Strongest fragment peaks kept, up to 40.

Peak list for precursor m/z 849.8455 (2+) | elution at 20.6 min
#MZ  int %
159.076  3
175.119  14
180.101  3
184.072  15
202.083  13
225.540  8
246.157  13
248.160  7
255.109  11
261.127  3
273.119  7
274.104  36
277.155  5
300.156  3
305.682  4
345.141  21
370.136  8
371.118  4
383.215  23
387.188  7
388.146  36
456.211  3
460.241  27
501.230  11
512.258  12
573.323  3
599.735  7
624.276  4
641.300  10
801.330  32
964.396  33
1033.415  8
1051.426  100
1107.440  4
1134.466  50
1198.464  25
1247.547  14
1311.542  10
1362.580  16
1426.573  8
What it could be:
1. [+43.0058]-ASADLM[+15.9949]SYC[+57.0215]EEHAR 0.85
Elemental formula: C67H103N21O27S2 | Matched intensity: 86% | Species: Mus musculus | Observed mass: 1697.676 Da
Ions assigned:
ion	m/z
SA internal	159.08
y1	175.12
b2-H2O	184.07
b2	202.08
y2	246.16
b3-H2O	255.11
LM[+15.9949] internal	261.13
b3	273.12
SAD internal	274.10
ADL internal	300.16
b4-H2O	370.14
y3	383.22
SADL internal	387.19
b4	388.15
b5	501.23
y4	512.26
y9²⁺	599.74
y5-NH3	624.28
y5	641.30
y6	801.33
y7	964.40
y8-H2O	1033.42
y8	1051.43
y9-CH4SO	1134.47
y9	1198.46
y10-CH4SO	1247.55
y10	1311.54
y11-CH4SO	1362.58
y11	1426.57

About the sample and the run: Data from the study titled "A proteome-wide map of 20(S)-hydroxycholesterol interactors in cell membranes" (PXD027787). Sample species: Mus musculus. Conditions of this sample: strain: NIH3T3; material: cell lysate; extract: biotinylated 20(S)-hydroxycholesterol probe pulldown. Protease for the digest: trypsin. Fragmentation was carried out by HCD.